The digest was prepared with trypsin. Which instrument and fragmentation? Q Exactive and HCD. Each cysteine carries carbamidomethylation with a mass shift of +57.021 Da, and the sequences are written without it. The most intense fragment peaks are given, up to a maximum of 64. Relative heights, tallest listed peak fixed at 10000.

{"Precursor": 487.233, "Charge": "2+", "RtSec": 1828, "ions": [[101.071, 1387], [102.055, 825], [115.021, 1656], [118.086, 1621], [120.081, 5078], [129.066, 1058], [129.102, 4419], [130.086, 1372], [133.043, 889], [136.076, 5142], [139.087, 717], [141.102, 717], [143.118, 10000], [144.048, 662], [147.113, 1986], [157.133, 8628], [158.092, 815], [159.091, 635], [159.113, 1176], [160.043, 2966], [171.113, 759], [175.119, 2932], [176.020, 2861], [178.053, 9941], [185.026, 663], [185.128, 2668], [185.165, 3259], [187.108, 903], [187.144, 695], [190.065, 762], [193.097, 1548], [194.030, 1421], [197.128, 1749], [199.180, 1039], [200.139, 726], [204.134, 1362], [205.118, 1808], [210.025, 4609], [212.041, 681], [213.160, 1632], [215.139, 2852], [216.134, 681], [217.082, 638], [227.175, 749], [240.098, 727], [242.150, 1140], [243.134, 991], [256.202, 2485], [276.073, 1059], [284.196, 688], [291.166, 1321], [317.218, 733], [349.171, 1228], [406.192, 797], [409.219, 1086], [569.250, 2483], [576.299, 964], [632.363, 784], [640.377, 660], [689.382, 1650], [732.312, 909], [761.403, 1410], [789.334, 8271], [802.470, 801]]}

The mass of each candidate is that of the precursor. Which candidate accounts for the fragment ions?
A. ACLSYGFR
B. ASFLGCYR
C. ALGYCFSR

The answer is C.

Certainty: 99%
Fragment assignments: 120.081 [immonium F]; 133.043 [immonium C(cam)]; 136.076 [immonium Y]; 157.133 [a2]; 158.092 [y1-NH3]; 175.119 [y1]; 185.128 [b2]; 242.150 [b3]; 409.219 [y3]; 569.250 [y4]; 732.312 [y5]; 789.334 [y6]